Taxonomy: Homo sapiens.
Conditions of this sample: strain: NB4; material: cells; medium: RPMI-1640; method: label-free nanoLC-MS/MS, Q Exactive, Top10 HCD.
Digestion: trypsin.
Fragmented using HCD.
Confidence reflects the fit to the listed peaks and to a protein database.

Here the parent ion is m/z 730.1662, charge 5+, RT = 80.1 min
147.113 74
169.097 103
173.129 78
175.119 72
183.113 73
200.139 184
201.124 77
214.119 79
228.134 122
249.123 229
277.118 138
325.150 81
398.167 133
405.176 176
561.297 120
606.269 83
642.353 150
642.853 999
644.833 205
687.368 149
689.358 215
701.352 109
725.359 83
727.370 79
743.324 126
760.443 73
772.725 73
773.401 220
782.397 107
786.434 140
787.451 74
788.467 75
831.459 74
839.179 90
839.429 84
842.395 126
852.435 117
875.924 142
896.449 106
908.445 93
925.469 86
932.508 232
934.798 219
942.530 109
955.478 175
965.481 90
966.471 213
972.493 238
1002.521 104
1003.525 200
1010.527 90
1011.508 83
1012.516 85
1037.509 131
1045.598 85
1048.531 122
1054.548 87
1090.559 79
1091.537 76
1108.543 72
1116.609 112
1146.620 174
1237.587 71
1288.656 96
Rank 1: FEQVN(deam)LLDSNAVHHIIHDFQPHVIVHC(cam)AAER [0.50]; or FEQVNLLDSN(deam)AVHHIIHDFQPHVIVHC(cam)AAER [0.35]; or FEQVNLLDSNAVHHIIHDFQPHVIVHC(cam)AAER as its M+1 isotope [0.10]
Protein: Methionine adenosyltransferase 2 subunit beta (MAT2B, Q9NZL9)
Species: Homo sapiens
Neutral mass: 3645.795 Da
Annotated peaks (first sequence): y1 +R 175.119 | y5 606.269 | y6 +H 743.324 | y7 +V 842.395 | y8 +I 955.478 | y9 +V 1054.548 | y11 +PH 1288.656 | y11 2+ 644.833 | y13 2+ +FQ 782.397 | y15 2+ +HD 908.445 | y19 3+ 772.725 | y23 3+ 896.449 | y24 3+ +D 934.798 | y25 3+ +L 972.493 | y27 3+ +N(deam)L 1048.531 | b2 +FE 277.118 | b3 +Q 405.176 | b28 3+ 1091.537 | y9-NH3 1037.509 | y13-H2O 2+ 773.401 | y17-H2O 2+ 1012.516 | a2 249.123